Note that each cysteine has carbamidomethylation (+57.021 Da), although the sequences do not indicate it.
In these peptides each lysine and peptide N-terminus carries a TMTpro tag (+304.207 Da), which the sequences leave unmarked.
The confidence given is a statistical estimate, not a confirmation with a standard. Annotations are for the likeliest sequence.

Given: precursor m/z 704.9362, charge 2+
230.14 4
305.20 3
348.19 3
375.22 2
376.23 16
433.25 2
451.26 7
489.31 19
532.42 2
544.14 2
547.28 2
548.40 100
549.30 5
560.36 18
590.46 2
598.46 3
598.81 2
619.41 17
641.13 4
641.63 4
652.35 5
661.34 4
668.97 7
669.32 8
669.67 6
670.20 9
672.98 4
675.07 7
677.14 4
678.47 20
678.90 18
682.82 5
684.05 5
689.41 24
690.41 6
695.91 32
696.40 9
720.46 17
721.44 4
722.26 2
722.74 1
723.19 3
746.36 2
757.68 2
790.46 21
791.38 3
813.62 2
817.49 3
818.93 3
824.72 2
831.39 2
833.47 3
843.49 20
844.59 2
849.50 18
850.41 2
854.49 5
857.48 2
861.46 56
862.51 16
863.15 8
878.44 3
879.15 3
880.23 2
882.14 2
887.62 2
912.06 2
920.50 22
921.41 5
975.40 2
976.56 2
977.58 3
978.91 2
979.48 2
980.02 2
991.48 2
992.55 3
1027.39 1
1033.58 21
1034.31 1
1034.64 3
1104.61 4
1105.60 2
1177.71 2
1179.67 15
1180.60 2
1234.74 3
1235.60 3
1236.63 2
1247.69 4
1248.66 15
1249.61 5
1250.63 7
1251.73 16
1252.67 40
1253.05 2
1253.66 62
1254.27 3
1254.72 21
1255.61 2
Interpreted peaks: 451.26 is y1 +K; 548.40 is y2 +P; 619.41 is y3 +A; 720.46 is y4 +T; 849.50 is y5 +E; 920.50 is y6 +A; 1033.58 is y7 +L; 376.23 is b1 +A; 489.31 is b2 +L; 560.36 is b3 +A; 689.41 is b4 +E; 790.46 is b5 +T; 861.46 is b6 +A; 433.25 is y1-H2O; 831.39 is y5-H2O; 843.49 is b6-H2O; 348.19 is a1; 532.42 is a3; 833.47 is a6; 695.91 is parent-H2O++; 549.30 is y2 isotope; 690.41 is b4 isotope; 721.44 is y4 isotope; 791.38 is b5 isotope; 844.59 is b6-H2O isotope; 850.41 is y5 isotope; 862.51 is b6 isotope; 921.41 is y6 isotope
Leading candidate: ALAETAPK
Assignment confidence: 0.99
Elemental formula: C51[13C]14H111N11[15N]4O18
Precursor error: -0.3 ppm
Share of listed intensity explained: 52%
Cleavages seen: 7 of 7
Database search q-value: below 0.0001
Neutral mass: 1407.858 Da

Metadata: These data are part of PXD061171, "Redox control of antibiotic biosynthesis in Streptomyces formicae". The sample under study is from Streptomyces formicae. Sample conditions: material: whole-cell biomass; medium: SFM agar; time: 5 days growth. Peptides were generated by digestion with trypsin. Instrument used: Orbitrap Eclipse. Fragmentation used: CID. Fragment m/z values are accurate only to about 0.5.